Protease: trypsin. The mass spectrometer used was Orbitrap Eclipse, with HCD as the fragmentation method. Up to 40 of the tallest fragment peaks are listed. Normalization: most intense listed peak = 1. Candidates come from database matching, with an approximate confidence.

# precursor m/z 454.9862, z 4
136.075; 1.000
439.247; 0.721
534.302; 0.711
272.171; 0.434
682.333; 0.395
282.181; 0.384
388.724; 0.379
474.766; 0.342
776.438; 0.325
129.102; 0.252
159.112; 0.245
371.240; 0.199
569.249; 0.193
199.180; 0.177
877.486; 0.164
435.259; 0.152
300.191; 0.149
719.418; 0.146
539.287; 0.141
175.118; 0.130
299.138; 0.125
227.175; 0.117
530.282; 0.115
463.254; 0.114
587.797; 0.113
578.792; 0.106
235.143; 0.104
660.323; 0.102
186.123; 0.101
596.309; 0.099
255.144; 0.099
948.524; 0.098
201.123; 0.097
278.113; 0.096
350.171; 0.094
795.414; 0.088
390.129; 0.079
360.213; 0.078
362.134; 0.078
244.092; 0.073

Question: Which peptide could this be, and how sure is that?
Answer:
1. ISVYYNEATGGKYVPR (99%)

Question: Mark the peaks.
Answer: Imm-Y at 136.075; y1 at 175.118; y3^2+ at 186.123; b2 at 201.123; NE internal at 244.092; y2-17 at 255.144; y2 at 272.171; YN internal at 278.113; b3-18 at 282.181; b3 at 300.191; SVY internal at 350.171; y6^2+ at 360.213; y3 at 371.240; y7^2+ at 388.724; a4 at 435.259; y8^2+ at 439.247; b4 at 463.254; y9^2+ at 474.766; y10-18^2+ at 530.282; y4 at 534.302; y10^2+ at 539.287; y11-17^2+ at 587.797; y11^2+ at 596.309; y6 at 719.418; y7 at 776.438; y8 at 877.486; y9 at 948.524

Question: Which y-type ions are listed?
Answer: y1, y2, y3, y4, y6, y7, y8, y9, y10 and y11.

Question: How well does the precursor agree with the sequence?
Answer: The calculated m/z is 454.9862, so the error is +0.1 ppm.

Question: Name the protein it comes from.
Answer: Tubulin beta chain (TUBB, P07437), residues 47 to 62.